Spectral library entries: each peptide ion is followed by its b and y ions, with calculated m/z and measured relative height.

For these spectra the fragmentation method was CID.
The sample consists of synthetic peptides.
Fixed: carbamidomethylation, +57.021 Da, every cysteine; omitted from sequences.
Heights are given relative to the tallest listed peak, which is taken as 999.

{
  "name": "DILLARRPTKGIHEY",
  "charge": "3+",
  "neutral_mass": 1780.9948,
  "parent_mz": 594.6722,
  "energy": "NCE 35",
  "x": [736.4464, 550.7960, 667.9170, 800.9677, 777.4492, 448.1827, 720.9072, 455.2864, 472.7455, 944.4836, 611.3749, 182.0812, 229.1183, 311.1237, 342.2024, 682.4246, 746.3832, 618.2882, 838.5258, 628.8466, 561.2667, 424.2191, 847.4308, 833.9912, 373.6952, 281.1370, 309.6477, 1100.5847, 224.5950, 1164.7212, 1036.6262, 1334.8267, 935.5785],
  "int": [999, 192, 149, 132, 72, 55, 55, 50, 42, 38, 37, 35, 31, 28, 28, 22, 21, 18, 13, 12, 12, 7, 6, 4, 3, 2, 2, 1, 1, 1, 1, 1, 1],
  "label": ["b13 2+", "y9 2+", "b12 2+", "b14 2+", "y13 2+", "y3", "y12 2+", "b4", "y8 2+", "y8", "b11 2+", "y1", "b2", "y2", "b3", "b6", "y6", "y5", "b7", "y10 2+", "y4", "y7 2+", "y7", "y14 2+", "y6 2+", "y4 2+", "y5 2+", "y9", "y3 2+", "b10", "b9", "b12", "b8"]
}

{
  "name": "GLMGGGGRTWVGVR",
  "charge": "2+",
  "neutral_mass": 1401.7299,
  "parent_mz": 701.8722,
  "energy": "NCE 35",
  "x": [1228.6255, 616.3566, 616.8195, 717.4042, 1072.5356, 673.3615, 686.3403, 430.2773, 331.2088, 973.4672, 1129.5571, 551.2993, 1044.5697, 787.3879, 487.2373, 522.7885, 614.8164, 494.2778, 536.7715, 473.2177, 530.2391, 1101.5912, 437.2563, 274.1874, 565.2822, 359.1747, 465.7670, 930.5268, 416.1962, 987.5483, 394.1976, 873.5054, 302.1533, 1232.6317],
  "int": [999, 815, 815, 744, 581, 493, 466, 395, 351, 324, 272, 261, 181, 146, 119, 114, 109, 98, 90, 78, 76, 69, 68, 65, 50, 48, 46, 39, 37, 30, 29, 24, 17, 12],
  "label": ["b13", "y5", "y12 2+", "y6", "b11", "y13 2+", "b8", "y4", "y3", "b10", "b12", "y11 2+", "y10", "b9", "b10 2+", "y10 2+", "b13 2+", "y9 2+", "b11 2+", "b6", "b7", "y11", "y7 2+", "y2", "b12 2+", "b4", "y8 2+", "y8", "b5", "y9", "b9 2+", "y7", "b3", "y12"]
}

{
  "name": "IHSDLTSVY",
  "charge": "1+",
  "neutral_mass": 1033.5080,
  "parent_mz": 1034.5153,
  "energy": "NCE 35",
  "x": [853.4414, 754.3730, 667.3409, 566.2933, 453.2092, 921.4312, 338.1823, 784.3723, 582.3134, 697.3403, 469.2293, 368.1816],
  "int": [999, 100, 97, 81, 36, 19, 6, 6, 4, 2, 2, 1],
  "label": ["b8", "b7", "b6", "b5", "b4", "y8", "b3", "y7", "y5", "y6", "y4", "y3"]
}

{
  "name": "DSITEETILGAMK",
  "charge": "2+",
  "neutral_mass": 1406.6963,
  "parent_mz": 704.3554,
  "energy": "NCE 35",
  "x": [406.2119, 1092.5605, 862.4703, 519.2960, 991.5129, 1002.4990, 733.4277, 603.3259, 632.3800, 349.1904, 1059.5204, 889.4149, 1130.5576, 646.8420, 278.1533, 417.1980, 776.3309, 1261.5980, 546.2406, 546.7839, 316.1503, 1205.6447, 496.2601, 203.0663, 367.2175],
  "int": [999, 931, 711, 591, 507, 482, 469, 376, 334, 240, 240, 234, 211, 201, 195, 179, 175, 171, 150, 150, 77, 55, 21, 8, 8],
  "label": ["y4", "y10", "y8", "y5", "y9", "b9", "y7", "y11 2+", "y6", "y3", "b10", "b8", "b11", "y12 2+", "y2", "b4", "b7", "b12", "b5", "y10 2+", "b3", "y11", "y9 2+", "b2", "y7 2+"]
}

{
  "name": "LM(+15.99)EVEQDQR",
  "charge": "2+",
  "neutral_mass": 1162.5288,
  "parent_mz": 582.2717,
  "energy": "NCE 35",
  "x": [903.4166, 675.3057, 303.1775, 774.3741, 489.2378, 546.2631, 861.3658, 525.7297, 261.1267, 390.1693, 418.2045, 618.2803, 746.3389, 989.4244, 175.1190, 1050.4520, 452.2120, 387.6907],
  "int": [999, 735, 409, 385, 286, 284, 265, 244, 242, 217, 156, 82, 66, 44, 22, 15, 6, 3],
  "label": ["y7", "y5", "y2", "y6", "b4", "y4", "b7", "y8 2+", "b2", "b3", "y3", "b5", "b6", "b8", "y1", "y8", "y7 2+", "y6 2+"]
}

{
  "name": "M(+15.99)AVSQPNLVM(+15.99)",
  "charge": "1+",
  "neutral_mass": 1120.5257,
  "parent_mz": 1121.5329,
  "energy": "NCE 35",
  "x": [589.3014, 956.4870, 804.3920, 857.4186, 717.3600, 903.4604, 533.2388, 744.3345, 378.2057, 974.4976, 630.2916, 318.1482, 492.2487, 405.1802],
  "int": [999, 550, 191, 188, 68, 57, 41, 28, 12, 8, 5, 4, 4, 3],
  "label": ["y5", "b9", "y7", "b8", "y6", "y8", "b5", "b7", "y3", "y9", "b6", "b3", "y4", "b4"]
}

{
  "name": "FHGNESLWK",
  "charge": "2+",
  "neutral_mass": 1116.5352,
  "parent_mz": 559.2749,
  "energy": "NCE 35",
  "x": [833.4152, 285.1346, 485.7407, 486.2221, 971.4370, 785.3577, 533.3082, 333.1921, 776.3937, 585.2416, 342.1561, 662.3508, 446.2762, 672.2736, 456.1990, 970.4741, 267.1577, 393.1825, 388.7005],
  "int": [999, 509, 457, 457, 86, 72, 68, 55, 55, 38, 34, 17, 12, 9, 9, 8, 2, 1, 1],
  "label": ["y7", "b2", "y8 2+", "b8 2+", "b8", "b7", "y4", "y2", "y6", "b5", "b3", "y5", "y3", "b6", "b4", "y8", "y4 2+", "b7 2+", "y6 2+"]
}

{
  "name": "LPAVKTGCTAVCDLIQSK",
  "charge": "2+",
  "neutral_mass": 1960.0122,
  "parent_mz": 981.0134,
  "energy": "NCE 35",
  "x": [1452.6821, 840.4264, 1351.6344, 962.4976, 924.4713, 863.4291, 588.3715, 1373.6552, 1599.8234, 1098.5975, 790.8922, 1580.7771, 875.9449, 1134.5823, 864.4446, 1294.6130, 1033.5347, 509.3446, 1486.7393, 381.2496, 999.5292, 610.3923, 703.3985, 928.4921, 907.9606, 1727.8818, 475.2875, 827.4444, 362.2034, 800.4153, 687.3312, 1258.6283, 667.4138, 1750.8826, 1679.8455, 743.8733, 726.8447, 282.1812, 500.2682, 1814.9139, 676.3209, 517.2710],
  "int": [999, 779, 766, 674, 492, 470, 446, 440, 420, 417, 392, 368, 271, 259, 249, 246, 227, 225, 209, 177, 163, 149, 148, 138, 135, 134, 129, 115, 111, 103, 100, 89, 87, 75, 67, 40, 38, 34, 26, 23, 19, 14],
  "label": ["y13", "y15 2+", "y12", "y8", "y17 2+", "y7", "y5", "b13", "b15", "b11", "y14 2+", "y14", "y16 2+", "y10", "b16 2+", "y11", "y9", "b5", "b14", "b4", "b10", "b6", "y6", "b9", "b17 2+", "b16", "y4", "b8", "y3", "b15 2+", "b13 2+", "b12", "b7", "y16", "y15", "b14 2+", "y13 2+", "b3", "b10 2+", "b17", "y12 2+", "y9 2+"]
}

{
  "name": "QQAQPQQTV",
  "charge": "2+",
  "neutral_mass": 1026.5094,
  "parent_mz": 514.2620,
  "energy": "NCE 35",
  "x": [456.2201, 572.3038, 809.3900, 219.1339, 681.3315, 347.1925, 328.1616, 700.3624, 910.4377, 257.1244, 475.2511, 553.2729, 771.3995],
  "int": [999, 582, 161, 95, 64, 40, 28, 24, 8, 8, 6, 3, 2],
  "label": ["b4", "y5", "b7", "y2", "b6", "y3", "b3", "y6", "b8", "b2", "y4", "b5", "y7"]
}

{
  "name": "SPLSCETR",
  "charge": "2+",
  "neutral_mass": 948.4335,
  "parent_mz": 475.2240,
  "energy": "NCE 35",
  "x": [652.2719, 431.7080, 765.3560, 565.2399, 383.1816, 276.1666, 298.1761, 674.2814, 185.0921, 385.2082, 405.2092, 775.3291, 175.1190, 545.2388, 283.1236, 326.6396, 862.4088],
  "int": [999, 647, 428, 398, 264, 215, 173, 111, 103, 97, 83, 22, 22, 20, 18, 11, 8],
  "label": ["y5", "y7 2+", "y6", "y4", "y6 2+", "y2", "b3", "b6", "b2", "b4", "y3", "b7", "y1", "b5", "y4 2+", "y5 2+", "y7"]
}

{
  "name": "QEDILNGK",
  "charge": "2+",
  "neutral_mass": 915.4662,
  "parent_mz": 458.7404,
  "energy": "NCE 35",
  "x": [431.2613, 318.1772, 659.3723, 204.1343, 544.3453, 258.1085, 330.1898, 373.1354, 486.2195, 788.4149, 147.1128, 599.3035, 770.3679, 216.1343, 713.3464, 394.7111],
  "int": [999, 297, 178, 99, 67, 44, 29, 15, 14, 14, 14, 12, 12, 9, 7, 6],
  "label": ["y4", "y3", "y6", "y2", "y5", "b2", "y6 2+", "b3", "b4", "y7", "y1", "b5", "b7", "y4 2+", "b6", "y7 2+"]
}

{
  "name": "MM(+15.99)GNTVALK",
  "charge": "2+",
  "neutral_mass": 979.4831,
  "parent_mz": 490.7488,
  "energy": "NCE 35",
  "x": [702.4145, 425.2286, 849.4499, 279.0832, 551.1953, 331.2340, 650.2637, 450.1476, 260.1969, 430.3024, 834.3848, 721.3008, 147.1128, 645.3930, 531.3501, 266.1787, 336.1046, 323.2001],
  "int": [999, 300, 193, 191, 154, 145, 108, 102, 99, 81, 79, 60, 50, 49, 49, 18, 16, 12],
  "label": ["y7", "y8 2+", "y8", "b2", "b5", "y3", "b6", "b4", "y2", "y4", "b8", "b7", "y1", "y6", "y5", "y5 2+", "b3", "y6 2+"]
}

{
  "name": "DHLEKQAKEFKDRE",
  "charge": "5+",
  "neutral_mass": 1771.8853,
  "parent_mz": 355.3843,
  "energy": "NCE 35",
  "x": [411.7089, 412.2009, 347.6796, 419.1885, 253.0931, 341.5137, 304.1616, 409.5436, 366.1772, 495.2198, 312.1610, 426.8982, 384.1999, 475.7563, 476.2484, 452.2420, 360.5208, 469.9124, 317.8347, 274.1454, 376.1903, 547.2834, 148.0604, 511.7669, 540.2776, 317.5067, 575.7962, 251.1293, 623.3148, 208.4431, 210.0979, 507.6071, 490.5843, 248.1135, 183.0993, 183.5922, 694.3519, 613.8118, 232.1221, 553.2934, 823.3945, 751.3734, 677.8593, 735.3728, 822.4105, 127.0502, 951.4894, 704.3650],
  "int": [999, 999, 536, 461, 258, 201, 174, 155, 150, 124, 123, 119, 99, 99, 99, 86, 66, 59, 57, 57, 51, 48, 48, 46, 46, 44, 42, 35, 31, 29, 26, 26, 20, 19, 17, 17, 10, 7, 7, 7, 3, 2, 2, 2, 1, 1, 1, 1],
  "label": ["b7 2+", "y6 2+", "y5 2+", "y3", "b2", "y8 3+", "y2", "b10 3+", "b3", "b4", "b5 2+", "y10 3+", "y9 3+", "b8 2+", "y7 2+", "b11 3+", "b9 3+", "y11 3+", "y7 3+", "y4 2+", "b6 2+", "y4", "y1", "y8 2+", "b9 2+", "b8 3+", "y9 2+", "b6 3+", "b5", "b5 3+", "y3 2+", "y12 3+", "b12 3+", "b4 2+", "y4 3+", "b3 2+", "y5", "b10 2+", "y5 3+", "y13 3+", "y6", "b6", "b11 2+", "b12 2+", "b7", "b2 2+", "y7", "y11 2+"]
}

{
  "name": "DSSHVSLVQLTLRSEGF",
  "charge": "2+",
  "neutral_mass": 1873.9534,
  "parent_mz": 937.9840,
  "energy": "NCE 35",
  "x": [1349.7423, 855.4445, 826.9338, 1149.6262, 1050.5579, 708.3675, 880.4705, 825.4101, 809.4152, 922.4993, 526.2256, 595.2834, 718.8964, 1262.7103, 1066.5527, 675.3748, 613.2576, 726.3417, 1448.8108, 427.1572, 836.9545, 762.4125, 793.4385, 953.4687, 1280.6844, 1167.6005, 1436.7856, 724.9090, 584.3038, 575.3168, 439.1823, 413.2087, 352.1503, 533.7800, 1523.8176, 1585.8696, 290.0983, 1672.9017, 1709.8817, 1652.8602, 477.2380, 1759.9337],
  "int": [999, 994, 796, 699, 685, 594, 582, 548, 523, 474, 422, 408, 406, 390, 345, 282, 234, 224, 218, 203, 199, 191, 175, 137, 129, 111, 85, 67, 52, 49, 49, 46, 26, 22, 21, 12, 5, 4, 4, 3, 3, 2],
  "label": ["y12", "b16 2+", "b15 2+", "y10", "y9", "y6", "y16 2+", "b8", "y7", "y8", "b5", "y5", "b13 2+", "y11", "b10", "y12 2+", "b6", "b7", "y13", "b4", "y15 2+", "b14 2+", "y14 2+", "b9", "b12", "b11", "b13", "y13 2+", "b11 2+", "y10 2+", "y4", "b8 2+", "y3", "b10 2+", "b14", "y14", "b3", "y15", "b16", "b15", "b9 2+", "y16"]
}